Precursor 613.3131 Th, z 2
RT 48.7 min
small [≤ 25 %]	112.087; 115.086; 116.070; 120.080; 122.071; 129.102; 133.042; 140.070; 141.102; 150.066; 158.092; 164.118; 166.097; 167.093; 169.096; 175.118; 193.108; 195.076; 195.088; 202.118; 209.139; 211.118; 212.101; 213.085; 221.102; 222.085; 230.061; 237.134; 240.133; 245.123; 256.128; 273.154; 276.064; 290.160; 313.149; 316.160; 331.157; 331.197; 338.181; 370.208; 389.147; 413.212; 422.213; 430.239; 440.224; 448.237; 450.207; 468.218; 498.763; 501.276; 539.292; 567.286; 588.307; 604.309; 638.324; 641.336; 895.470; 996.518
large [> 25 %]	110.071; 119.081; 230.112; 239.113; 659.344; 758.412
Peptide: TQTHVASAPASR
Match probability: 99%
Other possibilities: nothing close
Elemental formula: C50H84N18O18
Precursor error: -7.7 ppm
Intensity explained: 80%
Bond coverage: 8 of 11
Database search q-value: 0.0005
Specificity: one end was not made by the enzyme
Order not shown by the fragments: T1-Q2, P9-S11
Peaks accounted for: immonium H 110.071 | immonium R-NH3 112.087 | int. AP-CO 141.102 | y_1-NH3 158.092 | int. AP 169.096 | y_1 175.118 | a_2 202.118 | int. HV-CO 209.139 | int. TH-CO 211.118 | b_2-H2O 212.101 | b_2-NH3 213.085 | int. TH-H2O 221.102 | b_2 230.112 | int. HV 237.134 | int. TH 239.113 | int. APA 240.133 | y_2-NH3 245.123 | int. SAP 256.128 | b_3-H2O 313.149 | y_3-NH3 316.160 | b_3 331.157 | int. THV 338.181 | y_4-NH3 413.212 | y_4 430.239 | a_4 440.224 | y_9++ 448.237 | b_4-H2O 450.207 | b_4 468.218 | y_10++ 498.763 | y_5 501.276 | a_5 539.292 | b_5 567.286 | y_6 588.307 | precursor-H2O++ 604.309 | b_6 638.324 | y_7-H2O 641.336 | y_7 659.344 | y_8 758.412 | y_9 895.470 | y_10 996.518

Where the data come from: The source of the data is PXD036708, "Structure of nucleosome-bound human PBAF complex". This one is from Homo sapiens. The sample: strain: Expi293F; material: purified recombinant PBAF complex bound to acetylated nucleosome; treatment: DSS cross-linking with ADP-BeF3. The sample was digested using trypsin. How were the spectra acquired? On Q Exactive, using HCD.